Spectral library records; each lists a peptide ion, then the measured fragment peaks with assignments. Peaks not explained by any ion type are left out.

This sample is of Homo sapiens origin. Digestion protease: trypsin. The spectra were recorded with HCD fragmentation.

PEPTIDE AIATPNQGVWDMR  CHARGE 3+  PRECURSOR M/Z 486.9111
[101.072 10] "immonium Q"
[104.053 11] "immonium M"
[157.134 100] "a(2)+"
[159.092 38] "immonium W"
[175.119 17] "y(1)+"
[185.129 45] "b(2)+"
[256.166 8] "b(3)+"
[295.623 12] "y(4)-NH3++"
[306.159 93] "y(2)+"
[340.161 12] "int. PNQ"
[357.214 9] "b(4)+"
[397.183 6] "int. PNQG"
[421.187 14] "y(3)+"
[551.756 11] "y(9)++"
[552.257 11] "y(9)++ iso1"
[607.266 51] "y(4)+"
[706.331 11] "y(5)+"
[763.355 33] "y(6)+"
[891.414 9] "y(7)+"
[1005.458 6] "y(8)+"
How sure: high, 99%

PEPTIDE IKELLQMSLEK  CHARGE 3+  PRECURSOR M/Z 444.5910
[101.071 46] "immonium Q"
[102.055 21] "immonium E"
[104.053 42] "immonium M"
[129.102 100] "y(1)-H2O+"
[130.086 32] "y(1)-NH3+"
[147.113 44] "y(1)+"
[242.186 11] "b(2)+"
[258.144 43] "y(2)-H2O+"
[276.155 30] "y(2)+"
[353.217 12] "b(3)-H2O+"
[359.182 10] "y(6)-H2O++"
[371.228 21] "b(3)+"
[389.237 19] "y(3)+"
[456.315 10] "a(4)+"
[476.271 61] "y(4)+"
[484.314 27] "b(4)+"
[597.397 10] "b(5)+"
[607.311 64] "y(5)+"
[609.838 11] "y(10)++"
[610.337 11] "y(10)++ iso1"
[718.344 46] "y(6)-NH3+"
[735.370 20] "y(6)+"
How sure: high, 99%

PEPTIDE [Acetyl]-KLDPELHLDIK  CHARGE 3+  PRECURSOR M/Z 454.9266
[102.055 7] "immonium E"
[110.071 48] "immonium H"
[129.102 59] "y(1)-H2O+"
[130.086 29] "y(1)-NH3+"
[143.118 12] "a(1)+"
[147.113 58] "y(1)+"
[171.113 14] "b(1)+"
[199.107 7] "int. PE-CO"
[201.123 7] "int. LD-CO"
[227.103 12] "int. PE"
[229.119 6] "int. LD"
[242.187 11] "y(2)-H2O+"
[251.150 12] "int. LH"
[260.197 100] "y(2)+"
[284.196 5] "b(2)+"
[313.187 13] "y(5)++"
[340.187 8] "int. PEL"
[342.130 6] "int. DPE"
[366.177 23] "int. HLD"
[369.729 11] "y(6)++"
[375.226 9] "y(3)+"
[382.197 16] "b(3)-NH3+"
[399.224 34] "b(3)+"
[429.722 11] "b(7)-NH3++"
[438.235 9] "b(7)++"
[449.251 23] "prec-NH3+++"
[479.264 13] "int. LHLD"
[482.776 53] "y(8)++"
[488.307 22] "y(4)+"
[540.290 12] "y(9)++"
[543.289 5] "b(9)-H2O++"
[543.777 61] "b(9)-NH3++"
[552.290 47] "b(9)++"
[608.291 12] "b(5)-NH3+"
[705.356 43] "int. PELHLD"
[721.375 11] "b(6)-NH3+"
[964.542 9] "y(8)+"
How sure: high, 99%

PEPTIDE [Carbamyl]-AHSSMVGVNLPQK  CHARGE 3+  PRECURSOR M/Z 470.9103
[101.072 6] "immonium Q"
[110.072 28] "immonium H"
[129.102 56] "y(1)-H2O+"
[130.087 9] "y(1)-NH3+"
[147.113 10] "y(1)+"
[257.160 8] "y(2)-H2O+"
[258.144 12] "y(2)-NH3+"
[271.140 17] "int. GVN"
[275.171 8] "y(2)+"
[279.107 4] "b(5)++"
[354.214 7] "y(3)-H2O+"
[372.224 100] "y(3)+"
[485.309 9] "y(4)+"
[529.218 11] "a(5)+"
[539.201 16] "b(5)-H2O+"
[557.213 33] "b(5)+"
[582.323 7] "y(5)-NH3+"
[599.351 19] "y(5)+"
[656.280 6] "b(6)+"
[695.289 5] "b(7)-H2O+"
[698.422 6] "y(6)+"
[713.302 15] "b(7)+"
[755.441 24] "y(7)+"
How sure: high, 99%